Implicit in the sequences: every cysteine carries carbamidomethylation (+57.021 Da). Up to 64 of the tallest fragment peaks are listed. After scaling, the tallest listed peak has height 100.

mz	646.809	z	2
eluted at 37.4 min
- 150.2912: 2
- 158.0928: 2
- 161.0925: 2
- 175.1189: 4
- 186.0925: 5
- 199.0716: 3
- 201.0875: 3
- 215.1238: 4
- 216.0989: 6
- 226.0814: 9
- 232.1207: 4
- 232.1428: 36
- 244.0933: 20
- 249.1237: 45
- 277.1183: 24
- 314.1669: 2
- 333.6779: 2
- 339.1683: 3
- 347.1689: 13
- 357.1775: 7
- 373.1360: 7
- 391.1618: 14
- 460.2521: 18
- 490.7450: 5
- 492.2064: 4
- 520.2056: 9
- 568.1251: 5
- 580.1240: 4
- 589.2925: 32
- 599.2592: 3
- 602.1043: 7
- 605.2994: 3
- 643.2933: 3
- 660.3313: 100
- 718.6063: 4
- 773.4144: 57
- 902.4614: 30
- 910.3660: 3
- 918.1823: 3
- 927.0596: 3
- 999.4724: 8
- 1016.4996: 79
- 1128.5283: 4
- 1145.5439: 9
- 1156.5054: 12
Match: FENELAEIDGR [99%]
Chemical formula: C55H85N15O21
Monoisotopic mass: 1291.6044 Da
Backbone bonds with an ion: 10 of 10
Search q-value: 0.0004
Observed mass: 1291.603 Da
Stretches of unproven order: none
Marked peaks:
- 158.0928: y1-NH3
- 175.1189: y1
- 201.0875: internal AE
- 216.0989: internal EN-CO
- 226.0814: internal EN-H2O
- 232.1428: y2
- 244.0933: internal EN
- 249.1237: a2
- 277.1183: b2
- 339.1683: internal NEL-H2O
- 347.1689: y3
- 357.1775: internal NEL
- 373.1360: internal ENE
- 391.1618: b3
- 460.2521: y4
- 492.2064: a4
- 520.2056: b4
- 589.2925: y5
- 660.3313: y6
- 773.4144: y7
- 902.4614: y8
- 999.4724: y9-NH3
- 1016.4996: y9
- 1128.5283: y10-NH3
- 1145.5439: y10

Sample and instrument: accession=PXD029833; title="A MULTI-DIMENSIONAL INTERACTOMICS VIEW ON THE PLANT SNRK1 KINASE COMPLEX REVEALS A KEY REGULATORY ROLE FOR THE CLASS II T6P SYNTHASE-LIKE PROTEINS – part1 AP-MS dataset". Organism: Arabidopsis thaliana. The study maps the protein interaction landscape of the plant SnRK1 kinase complex in Arabidopsis. This part holds affinity purification–mass spectrometry runs of GSrhino-tagged SnRK1 subunits and interactors, expressed in cell cultures or seedlings, with some experiments using DSP cross-linking or digitonin. Digestion protease: trypsin.